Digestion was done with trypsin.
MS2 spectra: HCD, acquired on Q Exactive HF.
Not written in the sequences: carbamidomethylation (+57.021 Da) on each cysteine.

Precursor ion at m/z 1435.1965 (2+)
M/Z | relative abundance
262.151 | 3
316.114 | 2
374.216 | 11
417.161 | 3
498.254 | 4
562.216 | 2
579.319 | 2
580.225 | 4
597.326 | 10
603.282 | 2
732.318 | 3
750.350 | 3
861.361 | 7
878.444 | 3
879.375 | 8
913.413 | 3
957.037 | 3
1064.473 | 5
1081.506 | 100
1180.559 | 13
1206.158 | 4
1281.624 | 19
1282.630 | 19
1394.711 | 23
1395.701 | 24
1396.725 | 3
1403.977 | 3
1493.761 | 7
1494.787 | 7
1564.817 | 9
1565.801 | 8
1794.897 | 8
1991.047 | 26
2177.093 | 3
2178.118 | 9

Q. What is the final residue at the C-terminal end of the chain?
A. Arginine, i.e. R.

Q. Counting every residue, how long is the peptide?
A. Residues: 26.

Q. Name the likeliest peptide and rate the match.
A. TAEDYLGEPVTEAVITVPAYFNDAQR
Estimated confidence: high, 99%

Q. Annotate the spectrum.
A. 316.11 -> int. AED, 374.22 -> y3, 417.16 -> b4, 498.25 -> int. PVTEA, 562.22 -> b5-H2O, 580.23 -> b5, 597.33 -> int. PVTEAV, 603.28 -> y5, 732.32 -> b7-H2O, 750.35 -> y6, 861.36 -> b8-H2O, 879.38 -> b8, 913.41 -> y7, 1064.47 -> y9-NH3, 1081.51 -> y9, 1180.56 -> y10, 1281.62 -> y11, 1282.63 -> y11 isotope, 1394.71 -> y12, 1493.76 -> y13, 1564.82 -> y14, 1794.90 -> y16, 1991.05 -> y18, 2177.09 -> y20